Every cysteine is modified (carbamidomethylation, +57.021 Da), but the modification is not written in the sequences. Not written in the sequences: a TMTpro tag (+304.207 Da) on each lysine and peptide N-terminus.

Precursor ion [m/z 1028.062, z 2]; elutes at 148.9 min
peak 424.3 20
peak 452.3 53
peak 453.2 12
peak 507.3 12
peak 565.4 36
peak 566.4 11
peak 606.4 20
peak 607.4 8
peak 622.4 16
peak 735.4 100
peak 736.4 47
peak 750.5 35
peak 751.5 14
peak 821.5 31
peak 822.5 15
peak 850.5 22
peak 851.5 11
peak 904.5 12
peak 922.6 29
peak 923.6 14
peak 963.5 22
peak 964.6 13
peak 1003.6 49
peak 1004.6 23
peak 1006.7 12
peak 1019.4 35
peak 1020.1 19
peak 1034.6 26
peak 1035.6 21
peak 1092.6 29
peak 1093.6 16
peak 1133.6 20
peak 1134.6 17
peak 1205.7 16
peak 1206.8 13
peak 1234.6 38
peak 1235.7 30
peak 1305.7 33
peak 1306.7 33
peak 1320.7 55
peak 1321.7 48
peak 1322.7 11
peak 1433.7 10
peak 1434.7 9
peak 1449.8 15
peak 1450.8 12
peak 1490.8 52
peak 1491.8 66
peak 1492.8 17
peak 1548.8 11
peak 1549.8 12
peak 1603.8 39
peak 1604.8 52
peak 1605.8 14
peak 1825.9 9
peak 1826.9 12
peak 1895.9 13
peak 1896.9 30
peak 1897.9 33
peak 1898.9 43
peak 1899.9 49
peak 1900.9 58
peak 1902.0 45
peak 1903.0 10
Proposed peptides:
1) FLGQATVALDEVFGAGR | firm, 99%
PTMs: only the fixed ones
Molecular formula: C87[13C]7H148N22[15N]2O27
Cleavages seen: 12 of 16
Source protein: Rab11 family-interacting protein 5 (RAB11FIP5, Q9BXF6)
Position in protein: 123-139
Species: Homo sapiens
Precursor neutral mass: 2054.109 Da
Residues whose order the peaks leave open: F13-R17
Labelled peaks:
| m/z | ion |
|---|---|
| 507.3 | y5 |
| 606.4 | y6 +V |
| 735.4 | y7 +E |
| 850.5 | y8 +D |
| 963.5 | y9 +L |
| 1034.6 | y10 +A |
| 1133.6 | y11 +V |
| 1234.6 | y12 +T |
| 1305.7 | y13 +A |
| 1433.7 | y14 +Q |
| 1490.8 | y15 +G |
| 1603.8 | y16 +L |
| 452.3 | b1 +F |
| 565.4 | b2 +L |
| 622.4 | b3 +G |
| 750.5 | b4 +Q |
| 821.5 | b5 +A |
| 922.6 | b6 +T |
| 1092.6 | b8 +VA |
| 1205.7 | b9 +L |
| 1320.7 | b10 +D |
| 1449.8 | b11 +E |
| 1548.8 | b12 +V |
| 904.5 | b6-18 |
| 1003.6 | b7-18 |
| 424.3 | a1 |
| 1019.4 | parent-18(2+) |
| 453.2 | b1 M+1 |
| 566.4 | b2 M+1 |
| 607.4 | y6 M+1 |
| 736.4 | y7 M+1 |
| 751.5 | b4 M+1 |
| 822.5 | b5 M+1 |
| 851.5 | y8 M+1 |
| 923.6 | b6 M+1 |
| 964.6 | y9 M+1 |
| 1035.6 | y10 M+1 |
| 1093.6 | b8 M+1 |
| 1134.6 | y11 M+1 |
| 1206.8 | b9 M+1 |
| 1235.7 | y12 M+1 |
| 1306.7 | y13 M+1 |
| 1321.7 | b10 M+1 |
| 1434.7 | y14 M+1 |
| 1450.8 | b11 M+1 |
| 1549.8 | b12 M+1 |

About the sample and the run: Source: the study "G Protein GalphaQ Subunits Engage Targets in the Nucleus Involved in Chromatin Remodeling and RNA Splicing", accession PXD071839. The material is from Homo sapiens. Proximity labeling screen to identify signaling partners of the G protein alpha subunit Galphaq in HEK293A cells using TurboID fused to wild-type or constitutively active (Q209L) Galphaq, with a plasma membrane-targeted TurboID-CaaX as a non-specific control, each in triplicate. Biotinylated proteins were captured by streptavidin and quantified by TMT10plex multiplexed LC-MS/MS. Recorded for this sample: strain: HEK293A; material: cells; extract: streptavidin pulldown of biotinylated proteins; multiplexed conditions: Galphaq(Q209L)-TurboID, Galphaq(wild type)-TurboID, TurboID-CaaX control. Proteolysis was carried out with trypsin. Tandem mass spectra were obtained on Orbitrap Fusion by means of CID fragmentation. The fragment scans are low resolution (about ±0.5 m/z).